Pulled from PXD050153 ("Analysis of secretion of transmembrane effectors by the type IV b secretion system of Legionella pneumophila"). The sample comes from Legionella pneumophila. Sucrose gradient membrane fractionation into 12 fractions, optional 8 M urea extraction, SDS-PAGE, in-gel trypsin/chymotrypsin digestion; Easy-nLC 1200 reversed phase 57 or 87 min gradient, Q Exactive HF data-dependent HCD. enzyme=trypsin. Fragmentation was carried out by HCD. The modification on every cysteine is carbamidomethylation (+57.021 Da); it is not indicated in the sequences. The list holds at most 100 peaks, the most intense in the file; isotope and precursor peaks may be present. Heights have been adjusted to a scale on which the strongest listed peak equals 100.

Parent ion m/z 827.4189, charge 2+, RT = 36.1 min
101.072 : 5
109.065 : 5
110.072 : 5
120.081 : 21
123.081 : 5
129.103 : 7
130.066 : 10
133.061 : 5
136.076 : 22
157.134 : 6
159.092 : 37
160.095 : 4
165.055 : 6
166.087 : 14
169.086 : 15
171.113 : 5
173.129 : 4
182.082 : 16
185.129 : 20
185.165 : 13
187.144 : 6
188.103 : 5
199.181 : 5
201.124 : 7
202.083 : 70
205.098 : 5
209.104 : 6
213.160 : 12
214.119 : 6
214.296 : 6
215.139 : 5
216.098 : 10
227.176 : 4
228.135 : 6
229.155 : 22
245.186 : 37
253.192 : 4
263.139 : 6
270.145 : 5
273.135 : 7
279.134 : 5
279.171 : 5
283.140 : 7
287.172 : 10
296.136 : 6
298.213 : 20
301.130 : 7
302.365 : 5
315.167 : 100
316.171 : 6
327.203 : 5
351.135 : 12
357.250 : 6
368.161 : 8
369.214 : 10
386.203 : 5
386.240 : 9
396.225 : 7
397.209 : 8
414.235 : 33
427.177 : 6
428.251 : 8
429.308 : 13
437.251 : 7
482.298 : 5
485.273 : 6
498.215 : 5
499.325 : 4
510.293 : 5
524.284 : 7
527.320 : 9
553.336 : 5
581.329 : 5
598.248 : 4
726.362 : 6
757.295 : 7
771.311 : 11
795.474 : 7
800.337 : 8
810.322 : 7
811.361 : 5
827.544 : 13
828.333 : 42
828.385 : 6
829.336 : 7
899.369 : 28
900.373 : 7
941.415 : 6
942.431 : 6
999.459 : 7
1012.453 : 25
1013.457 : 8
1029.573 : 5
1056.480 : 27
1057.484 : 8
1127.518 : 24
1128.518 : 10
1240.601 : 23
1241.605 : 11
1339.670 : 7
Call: SNLVLAGGTDAMSHAPL 0.99
Modifications: none | Chemical formula: C70H116N20O24S | Mass error: +2.4 ppm | Backbone bonds with an ion: 11 of 16 | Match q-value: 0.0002 | Measured neutral mass: 1652.823 Da | Specificity: one end was not made by the enzyme | Order not shown by the fragments: S1-N2, T9-D10, A11-M12, H14-A15, P16-L17
Fragment ions: y2 (229.155), y4 (437.251), y5 (524.284), y7 (726.362), y9 (942.431), y10 (999.459), y11 (1056.480), y12 (1127.518), y13 (1240.601), y14 (1339.670), b2 (202.083), b3 (315.167), b4 (414.235), b5 (527.320), b4-18 (396.225), b4-17 (397.209), b5-17 (510.293), b6-17 (581.329), a3 (287.172), a4 (386.240), a5 (499.325), int. GGT (216.098), int. SHA (296.136), int. NLV (327.203), int. AMSH (427.177), imm. H (110.072), b3 13C (316.171), y11 13C (1057.484), y12 13C (1128.518), y13 13C (1241.605)